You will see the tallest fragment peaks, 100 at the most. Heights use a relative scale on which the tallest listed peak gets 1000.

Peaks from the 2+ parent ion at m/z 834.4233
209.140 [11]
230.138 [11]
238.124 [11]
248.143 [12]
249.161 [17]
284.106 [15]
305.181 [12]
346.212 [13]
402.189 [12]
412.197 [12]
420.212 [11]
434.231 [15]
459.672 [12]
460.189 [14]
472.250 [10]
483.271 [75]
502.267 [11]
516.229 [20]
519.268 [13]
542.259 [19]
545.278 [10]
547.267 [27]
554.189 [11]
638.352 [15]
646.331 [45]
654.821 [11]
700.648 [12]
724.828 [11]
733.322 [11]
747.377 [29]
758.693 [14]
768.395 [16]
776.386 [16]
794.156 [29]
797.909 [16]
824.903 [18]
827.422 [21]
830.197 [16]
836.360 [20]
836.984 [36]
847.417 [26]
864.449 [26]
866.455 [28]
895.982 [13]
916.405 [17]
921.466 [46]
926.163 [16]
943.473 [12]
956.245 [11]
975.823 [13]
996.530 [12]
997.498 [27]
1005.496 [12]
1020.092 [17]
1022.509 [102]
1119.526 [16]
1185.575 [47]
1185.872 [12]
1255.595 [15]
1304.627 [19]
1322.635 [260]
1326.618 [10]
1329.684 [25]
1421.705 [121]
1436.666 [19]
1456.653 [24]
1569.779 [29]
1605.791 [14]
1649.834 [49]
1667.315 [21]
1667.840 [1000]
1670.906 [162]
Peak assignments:
m/z 305.18: y3 +GTK
m/z 420.21: y4 +D
m/z 864.45: y7 +W[Dioxidation]LL
m/z 921.47: y8 +G
m/z 1022.51: y9 +T
m/z 1185.58: y10 +Y
m/z 1322.64: y11 +H
m/z 1421.71: y12 +V
m/z 346.21: b3 +VFV
m/z 483.27: b4 +H
m/z 646.33: b5 +Y
m/z 747.38: b6 +T
m/z 847.42: y7-NH3
m/z 1304.63: y11-H2O
m/z 1667.84: prec
m/z 502.27: int GW[Dioxidation]LL
m/z 547.27: int FVHY
Putative IDs: {"VFVHYTGW[Dioxidation]LLDGTK": 0.85}
Error: -2.1 ppm; Protein match: Peptidyl-prolyl cis-trans isomerase FKBP4 (Fkbp4, P30416); Organism: Mus musculus; Order not shown by the fragments: V1-F2, W8-L10, G12-K14

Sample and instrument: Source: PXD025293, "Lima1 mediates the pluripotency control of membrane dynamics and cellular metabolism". The sample was prepared from Mus musculus. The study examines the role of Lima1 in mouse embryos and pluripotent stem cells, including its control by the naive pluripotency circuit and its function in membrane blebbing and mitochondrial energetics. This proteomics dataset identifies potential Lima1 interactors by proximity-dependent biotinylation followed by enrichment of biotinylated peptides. The protein sample was treated with trypsin for digestion. The data come from timsTOF Pro. Multiply charged fragments may be listed at their singly charged m/z, since the data were charge-deconvoluted.